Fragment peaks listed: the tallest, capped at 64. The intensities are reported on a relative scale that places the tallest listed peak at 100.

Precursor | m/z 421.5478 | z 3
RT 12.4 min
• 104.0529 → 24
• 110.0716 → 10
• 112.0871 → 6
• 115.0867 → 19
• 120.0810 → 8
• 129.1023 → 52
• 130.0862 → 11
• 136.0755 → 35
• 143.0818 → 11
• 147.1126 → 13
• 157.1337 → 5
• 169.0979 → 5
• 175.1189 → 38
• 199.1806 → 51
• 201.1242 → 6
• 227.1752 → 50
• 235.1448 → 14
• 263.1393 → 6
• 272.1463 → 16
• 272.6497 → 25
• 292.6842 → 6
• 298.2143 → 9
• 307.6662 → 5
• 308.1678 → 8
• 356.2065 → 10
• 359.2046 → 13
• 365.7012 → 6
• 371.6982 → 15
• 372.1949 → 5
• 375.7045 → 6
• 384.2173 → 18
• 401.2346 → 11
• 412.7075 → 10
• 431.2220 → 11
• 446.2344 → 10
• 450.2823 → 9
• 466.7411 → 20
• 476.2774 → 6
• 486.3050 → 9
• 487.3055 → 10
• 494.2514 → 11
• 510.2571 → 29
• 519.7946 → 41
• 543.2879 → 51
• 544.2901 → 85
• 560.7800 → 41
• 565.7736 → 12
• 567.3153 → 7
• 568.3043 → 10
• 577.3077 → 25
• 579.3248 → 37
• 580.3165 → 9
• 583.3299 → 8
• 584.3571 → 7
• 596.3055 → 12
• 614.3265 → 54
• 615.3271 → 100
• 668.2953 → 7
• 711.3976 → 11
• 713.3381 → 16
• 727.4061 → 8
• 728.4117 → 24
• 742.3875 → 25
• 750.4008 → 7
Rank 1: AATSAMNLGRDR
Confidence: 99%
Chemical formula: C49H87N19O18S; Mass error: +1.5 ppm; Share of listed intensity explained: 17%; Bonds covered: 7 of 11; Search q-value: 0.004; Source protein: SecDF P1 head subdomain domain-containing protein (Amuc_2142, B2UPS2); Protein's organism: Akkermansia muciniphila; Residues whose order the peaks leave open: N7-D11
Identified fragments: immonium M 104.0529, immonium R-NH3 112.0871, a2 115.0867, b2 143.0818, y1 175.1189, y6²⁺ 365.7012, y7²⁺ 431.2220, y8²⁺ 466.7411, y9²⁺ 510.2571, y10²⁺ 560.7800, y11²⁺ 596.3055
Another precursor seems to contribute: ILAPSPSR (2+, m/z 420.75): b2 227.1752, b3 298.2143, y3 359.2046, y4 446.2344, y5 543.2879, y6 614.3265, y7 727.4061

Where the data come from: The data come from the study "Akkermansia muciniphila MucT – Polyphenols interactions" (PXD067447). Organism: Akkermansia muciniphila ATCC BAA-835. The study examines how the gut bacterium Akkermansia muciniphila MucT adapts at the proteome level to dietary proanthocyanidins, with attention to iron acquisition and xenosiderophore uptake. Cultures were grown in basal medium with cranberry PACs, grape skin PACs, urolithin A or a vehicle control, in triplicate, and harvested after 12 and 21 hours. Conditions of this sample: strain: MucT (ATCC BAA-835); material: cells; medium: basal medium; treatment: vehicle control; time: 12 h. Protein cleavage by trypsin. Instrument = Orbitrap Exploris 480; fragmentation = HCD.